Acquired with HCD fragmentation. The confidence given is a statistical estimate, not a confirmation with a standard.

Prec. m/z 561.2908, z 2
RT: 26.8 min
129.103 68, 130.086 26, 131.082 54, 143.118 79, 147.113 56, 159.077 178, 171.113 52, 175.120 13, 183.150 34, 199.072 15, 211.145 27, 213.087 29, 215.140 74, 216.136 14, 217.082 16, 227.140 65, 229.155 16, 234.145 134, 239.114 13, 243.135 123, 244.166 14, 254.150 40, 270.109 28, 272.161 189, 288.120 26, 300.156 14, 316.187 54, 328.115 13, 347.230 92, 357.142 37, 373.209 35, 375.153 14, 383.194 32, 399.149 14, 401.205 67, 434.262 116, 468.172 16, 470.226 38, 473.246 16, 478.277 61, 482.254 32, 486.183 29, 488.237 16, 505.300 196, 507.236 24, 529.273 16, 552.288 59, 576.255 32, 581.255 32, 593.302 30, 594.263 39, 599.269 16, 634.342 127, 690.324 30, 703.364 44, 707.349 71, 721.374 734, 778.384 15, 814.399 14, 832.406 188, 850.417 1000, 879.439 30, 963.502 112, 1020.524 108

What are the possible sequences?
TGIESEASLSK
P(correct): 0.99
Runners-up: -

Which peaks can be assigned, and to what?
y1-H2O: 129.103
y1-NH3: 130.086
a2: 131.082
GI-CO internal: 143.118
y1: 147.113
b2: 159.077
GI internal: 171.113
ES-H2O internal: 199.072
IE-CO internal: 215.140
y2-H2O: 216.136
ES internal: 217.082
y2: 234.145
IE internal: 243.135
a3: 244.166
b3-H2O: 254.150
SEA-H2O internal: 270.109
b3: 272.161
SEA internal: 288.120
GIE internal: 300.156
y3: 347.230
a4: 373.209
SEAS internal: 375.153
b4-H2O: 383.194
b4: 401.205
y4: 434.262
b5-H2O: 470.226
y9-H2O++: 473.246
y9++: 482.254
b5: 488.237
y5: 505.300
p-H2O++: 552.288
b6-H2O: 599.269
y6: 634.342
y7-H2O: 703.364
y7: 721.374
y8-H2O: 832.406
y8: 850.417
y9: 963.502
y10: 1020.524

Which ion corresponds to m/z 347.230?
m/z 347.230 is assigned as y3, that is, the last 3 residues (LSK), charge 1+.

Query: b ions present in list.
b2, b3, b4 and b5.